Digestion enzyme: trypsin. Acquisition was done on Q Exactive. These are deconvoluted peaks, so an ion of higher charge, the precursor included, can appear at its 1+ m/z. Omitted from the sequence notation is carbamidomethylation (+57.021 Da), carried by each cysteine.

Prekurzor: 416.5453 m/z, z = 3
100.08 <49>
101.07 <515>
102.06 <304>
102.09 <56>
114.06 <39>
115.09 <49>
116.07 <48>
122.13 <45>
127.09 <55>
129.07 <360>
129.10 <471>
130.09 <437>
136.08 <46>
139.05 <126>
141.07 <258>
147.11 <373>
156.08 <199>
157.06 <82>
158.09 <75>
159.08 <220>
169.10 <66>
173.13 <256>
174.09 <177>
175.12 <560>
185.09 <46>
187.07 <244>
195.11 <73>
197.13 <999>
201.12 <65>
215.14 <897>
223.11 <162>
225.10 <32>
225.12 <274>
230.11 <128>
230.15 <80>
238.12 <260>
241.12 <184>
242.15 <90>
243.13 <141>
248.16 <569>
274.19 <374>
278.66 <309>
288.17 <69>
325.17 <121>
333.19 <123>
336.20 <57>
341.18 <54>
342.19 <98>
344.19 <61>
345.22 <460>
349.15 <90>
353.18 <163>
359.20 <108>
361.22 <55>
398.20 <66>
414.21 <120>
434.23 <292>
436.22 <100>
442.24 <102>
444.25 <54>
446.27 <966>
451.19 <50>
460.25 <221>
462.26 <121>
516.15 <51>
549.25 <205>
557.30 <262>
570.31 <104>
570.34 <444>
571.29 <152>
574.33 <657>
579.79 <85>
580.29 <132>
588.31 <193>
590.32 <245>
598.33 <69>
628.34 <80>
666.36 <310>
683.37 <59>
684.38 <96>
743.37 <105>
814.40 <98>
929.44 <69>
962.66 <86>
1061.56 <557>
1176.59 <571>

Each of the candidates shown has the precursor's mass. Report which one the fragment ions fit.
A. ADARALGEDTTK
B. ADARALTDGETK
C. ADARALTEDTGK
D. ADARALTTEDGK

Result: B, ADARALTDGETK. The number of matched b and y ions is 7 for A, 11 for B, 7 for C and 7 for D.

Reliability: firm
Ions assigned:
1176.59 y11
248.16 y2
1061.56 y10
129.10 y1-H2O
570.34 a6
130.09 y1-NH3
147.11 y1
102.06 imm E
434.23 y4
187.07 b2
159.08 a2
549.25 y5
580.29 y11-NH3++
230.11 a3
414.21 b4
436.22 b9++
814.40 b8
579.79 y11-H2O++
230.15 y2-H2O
598.33 b6
341.18 b7-H2O++
116.07 y2-NH3++